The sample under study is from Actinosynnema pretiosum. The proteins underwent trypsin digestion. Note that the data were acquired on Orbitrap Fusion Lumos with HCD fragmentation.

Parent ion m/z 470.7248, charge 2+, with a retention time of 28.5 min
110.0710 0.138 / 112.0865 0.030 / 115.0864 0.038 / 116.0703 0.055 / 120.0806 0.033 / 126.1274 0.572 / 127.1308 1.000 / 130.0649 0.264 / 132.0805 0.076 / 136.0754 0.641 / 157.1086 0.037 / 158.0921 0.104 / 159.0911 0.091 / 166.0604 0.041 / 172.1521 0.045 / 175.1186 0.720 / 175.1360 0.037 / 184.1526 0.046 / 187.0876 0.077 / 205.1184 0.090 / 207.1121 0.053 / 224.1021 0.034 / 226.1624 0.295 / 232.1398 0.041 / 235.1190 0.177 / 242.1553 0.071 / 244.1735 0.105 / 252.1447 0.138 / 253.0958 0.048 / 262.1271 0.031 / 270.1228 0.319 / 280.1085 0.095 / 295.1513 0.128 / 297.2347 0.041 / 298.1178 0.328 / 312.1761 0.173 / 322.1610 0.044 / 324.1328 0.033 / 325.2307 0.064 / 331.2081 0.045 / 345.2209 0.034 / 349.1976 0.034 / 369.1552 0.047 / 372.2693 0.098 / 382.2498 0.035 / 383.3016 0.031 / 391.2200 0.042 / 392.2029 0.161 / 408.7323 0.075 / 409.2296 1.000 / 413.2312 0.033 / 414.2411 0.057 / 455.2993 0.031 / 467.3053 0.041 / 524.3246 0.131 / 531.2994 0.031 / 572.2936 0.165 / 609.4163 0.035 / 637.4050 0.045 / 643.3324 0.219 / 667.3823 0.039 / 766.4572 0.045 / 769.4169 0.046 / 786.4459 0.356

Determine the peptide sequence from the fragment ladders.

The precursor has m/z 470.7248 and charge 2+, which gives a neutral mass of 939.435 Da.

The y series goes from the C-terminus, and its starting value is water plus a proton (19.018):
y1 175.1186: +156.1008 = R
y2 312.1761: +137.0575 = H
y3 409.2296: +97.0535 = P
y4 572.2936: +163.0640 = Y
y5 643.3324: +71.0388 = A
The last y ion falls 297.11 short of MH+, which corresponds to an unassigned stretch

b-ion series, N-terminus onward, starting at 1.007 (a proton):
b? 298.1178: +297.1105 = an unassigned stretch
b? 369.1552: +71.0374 = A

So far the sequence reads <gap 297.1105>AYPHR, with masses in place of the unread parts.

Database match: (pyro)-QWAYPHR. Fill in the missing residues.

(pyro)-QW weighs 297.111, for the gap of 297.1105.
Peptide mass: 939.435 Da (calculated).

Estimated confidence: 99%
Peak labels:
- 110.07: H immonium
- 112.09: R-NH3 immonium
- 136.08: Y immonium
- 157.11: y1-H2O
- 158.09: y1-NH3
- 159.09: W immonium
- 175.12: y1
- 235.12: internal PH
- 270.12: a2
- 280.11: b2-H2O
- 295.15: y2-NH3
- 298.12: b2
- 312.18: y2
- 369.16: b3
- 391.22: y3-H2O
- 392.20: y3-NH3
- 409.23: y3
- 572.29: y4
- 643.33: y5